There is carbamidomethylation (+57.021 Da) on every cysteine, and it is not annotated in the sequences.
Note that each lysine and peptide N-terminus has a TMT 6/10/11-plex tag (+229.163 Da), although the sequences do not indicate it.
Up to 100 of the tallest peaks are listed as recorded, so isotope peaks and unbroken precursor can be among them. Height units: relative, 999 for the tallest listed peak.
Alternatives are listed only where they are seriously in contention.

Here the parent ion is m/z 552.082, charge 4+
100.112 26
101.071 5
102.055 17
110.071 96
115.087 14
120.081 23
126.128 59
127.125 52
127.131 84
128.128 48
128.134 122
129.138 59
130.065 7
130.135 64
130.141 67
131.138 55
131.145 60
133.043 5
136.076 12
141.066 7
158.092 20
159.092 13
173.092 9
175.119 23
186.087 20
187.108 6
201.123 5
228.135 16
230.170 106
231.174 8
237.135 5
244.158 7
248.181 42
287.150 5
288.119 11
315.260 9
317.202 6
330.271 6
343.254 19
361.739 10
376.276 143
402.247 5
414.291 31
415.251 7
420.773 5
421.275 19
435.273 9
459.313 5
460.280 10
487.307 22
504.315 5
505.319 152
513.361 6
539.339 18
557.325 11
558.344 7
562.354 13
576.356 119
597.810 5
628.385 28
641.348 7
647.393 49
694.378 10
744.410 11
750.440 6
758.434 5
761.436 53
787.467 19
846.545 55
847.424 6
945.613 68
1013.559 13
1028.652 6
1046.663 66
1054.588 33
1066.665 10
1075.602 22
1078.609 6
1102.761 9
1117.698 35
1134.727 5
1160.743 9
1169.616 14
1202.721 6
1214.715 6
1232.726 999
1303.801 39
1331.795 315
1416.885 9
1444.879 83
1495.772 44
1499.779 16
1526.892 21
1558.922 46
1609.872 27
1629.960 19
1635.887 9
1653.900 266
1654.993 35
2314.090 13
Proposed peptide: SATKVTADVINAAEK
Confidence in the match: near certain, 99%
Modifications: only the fixed ones | Calculated monoisotopic mass: 2204.2985 Da | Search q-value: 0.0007 | Taxon: Homo sapiens | Observed mass: 2204.299 Da
Assigned peaks: 376.28 y1 +K, 505.32 y2 +E, 576.36 y3 +A, 647.39 y4 +A, 761.44 y5 +N, 317.20 b1 +S, 846.55 b4 +ATK, 945.61 b5 +V, 1046.66 b6 +T, 1117.70 b7 +A, 1232.73 b8 +D, 1331.80 b9 +V, 1444.88 b10 +I, 1558.92 b11 +N, 1629.96 b12 +A, 487.31 y2-H2O, 244.16 y2-H2O²⁺, 558.34 y3-H2O, 744.41 y5-NH3, 1028.65 b6-H2O, 1214.72 b8-H2O, 1303.80 a9, 1416.89 a10, 158.09 int NA-CO, 173.09 int AT, 186.09 int NA, 201.12 int VT, 228.14 int IN, 288.12 int TAD, 459.31 int TK, 102.06 Imm-E, 230.17 intact tag, 126.13 reporter, 127.13 reporter, 127.13 reporter, 128.13 reporter, 128.13 reporter, 129.14 reporter, 130.14 reporter, 130.14 reporter, 131.14 reporter, 131.15 reporter, 231.17 intact tag isotope

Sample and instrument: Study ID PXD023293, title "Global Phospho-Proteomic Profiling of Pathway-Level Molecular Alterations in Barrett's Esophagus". Sample from Homo sapiens. Recorded for this sample: material: esophageal biopsy; multiplexed: Barrett's esophagus, paired adjacent normal and non-Barrett's control biopsies. The sample was digested using trypsin. The data come from Q Exactive HF-X. Processing: isotope clusters collapsed and converted to charge 1; other peaks left as measured.